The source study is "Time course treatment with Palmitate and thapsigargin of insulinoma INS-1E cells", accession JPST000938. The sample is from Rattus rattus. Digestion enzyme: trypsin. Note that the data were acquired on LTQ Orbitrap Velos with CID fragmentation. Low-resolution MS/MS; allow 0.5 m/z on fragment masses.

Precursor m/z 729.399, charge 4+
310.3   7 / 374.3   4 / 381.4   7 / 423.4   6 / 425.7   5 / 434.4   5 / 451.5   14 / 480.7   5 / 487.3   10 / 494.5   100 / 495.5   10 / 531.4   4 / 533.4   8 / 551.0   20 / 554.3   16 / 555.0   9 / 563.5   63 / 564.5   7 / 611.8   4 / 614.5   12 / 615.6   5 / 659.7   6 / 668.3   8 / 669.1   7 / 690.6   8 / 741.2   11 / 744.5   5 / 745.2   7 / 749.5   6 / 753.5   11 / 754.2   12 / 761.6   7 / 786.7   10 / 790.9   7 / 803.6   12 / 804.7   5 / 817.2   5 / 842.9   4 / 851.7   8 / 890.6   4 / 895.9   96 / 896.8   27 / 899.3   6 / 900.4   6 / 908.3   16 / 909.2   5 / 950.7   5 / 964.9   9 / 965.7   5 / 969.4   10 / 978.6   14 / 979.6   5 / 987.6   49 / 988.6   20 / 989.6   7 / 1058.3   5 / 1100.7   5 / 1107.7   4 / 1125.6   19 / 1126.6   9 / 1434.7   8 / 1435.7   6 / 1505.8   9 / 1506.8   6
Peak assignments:
- y1 +K[iTRAQ8plex], 451.5
- y2 +Y, 614.5
- y3 +M[Oxidation], 761.6
- y3^2+, 381.4
- y4 +E, 890.6
- y5 +P, 987.6
- y5^2+, 494.5
- y6 +L, 1100.7
- y6^2+, 551.0
- y10^2+, 741.2
- y13^2+ +PLV, 895.9
- y14^2+ +M[Oxidation], 969.4
- b2 +[iTRAQ8plex]-EV, 533.4
- b4 +TD, 749.5
- b6 +TQ, 978.6
- b7 +M[Oxidation], 1125.6
- b7^2+, 563.5
- b10 +PLV, 1434.7
- b11 +A, 1505.8
- b11^2+, 753.5
- b13^2+ +PV, 851.7
- b14^2+ +I, 908.3
- b15^2+ +L, 964.9
- b14-H2O^2+, 899.3
- y2 13C, 615.6
- b6 13C, 979.6
- y5 13C, 988.6
- b7 13C, 1126.6
- b10 13C, 1435.7
- b11 13C, 1506.8
Rank 1: [iTRAQ8plex]-EVTDTQM[Oxidation]PLVAPVILPEM[Oxidation]YK[iTRAQ8plex] - secure, 99%
Mods: an iTRAQ 8-plex tag on the N-terminus, oxidation on M7, oxidation on M18 and an iTRAQ 8-plex tag on K20 | Chemical formula: C117[13C]14H216N28[15N]2O39S2 | Cleavages seen: 13 of 19 | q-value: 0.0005 | From protein: Importin 9 (Ipo9, D4A857) | Location: 176-195 | Residues the ladder does not order: E1-V2, T3-D4, T5-Q6, P8-V10, P12-V13